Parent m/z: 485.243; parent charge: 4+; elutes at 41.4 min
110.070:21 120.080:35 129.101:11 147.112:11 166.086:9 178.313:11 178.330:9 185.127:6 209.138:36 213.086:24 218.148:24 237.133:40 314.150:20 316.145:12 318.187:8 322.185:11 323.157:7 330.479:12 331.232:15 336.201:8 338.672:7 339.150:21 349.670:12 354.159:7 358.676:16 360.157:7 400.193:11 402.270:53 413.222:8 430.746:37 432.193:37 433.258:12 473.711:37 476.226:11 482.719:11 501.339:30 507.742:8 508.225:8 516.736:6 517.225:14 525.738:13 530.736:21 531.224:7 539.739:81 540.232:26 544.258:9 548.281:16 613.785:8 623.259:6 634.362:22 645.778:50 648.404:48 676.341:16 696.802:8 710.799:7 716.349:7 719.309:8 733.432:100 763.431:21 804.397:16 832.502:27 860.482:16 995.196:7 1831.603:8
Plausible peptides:
1) RYSHTAM[Oxidation]TNPDFVALAK, probability 99%
Formula: C85H132N24O26S | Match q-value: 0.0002 | Protein: Acetolactate synthase (FGENESH: predicted gene_7.528, A0A0K3CI38) | Location: 615-631 | Species: Rhodotorula toruloides | Measured neutral mass: 1936.943 Da
Ions assigned:
110.070: immonium H
120.080: immonium F
129.101: y(1)-H2O
147.112: y(1)
185.127: internal AL
213.086: internal PD
218.148: y(2)
314.150: b(5)-H2O(2+)
323.157: b(5)(2+)
331.232: y(3)
349.670: b(6)-H2O(2+)
358.676: b(6)(2+)
360.157: b(9)(3+)
402.270: y(4)
430.746: y(8)(2+)
432.193: b(7)(2+)
473.711: b(8)-H2O(2+)
482.719: b(8)(2+)
501.339: y(5)
530.736: b(9)-H2O(2+)
531.224: b(9)-NH3(2+)
539.739: b(9)(2+)
544.258: b(4)
645.778: b(11)(2+)
648.404: y(6)
710.799: b(12)-NH3(2+)
716.349: b(6)
719.309: b(12)(2+)
763.431: y(7)
860.482: y(8)

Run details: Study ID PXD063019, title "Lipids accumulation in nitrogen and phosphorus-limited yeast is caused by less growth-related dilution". Organisms in this study: Yarrowia lipolytica and Rhodotorula toruloides. Sample conditions: strain: IFO0880; material: cells; method: label-free data-dependent acquisition, Orbitrap Fusion Lumos. Proteolysis: trypsin. Dissociation method: HCD.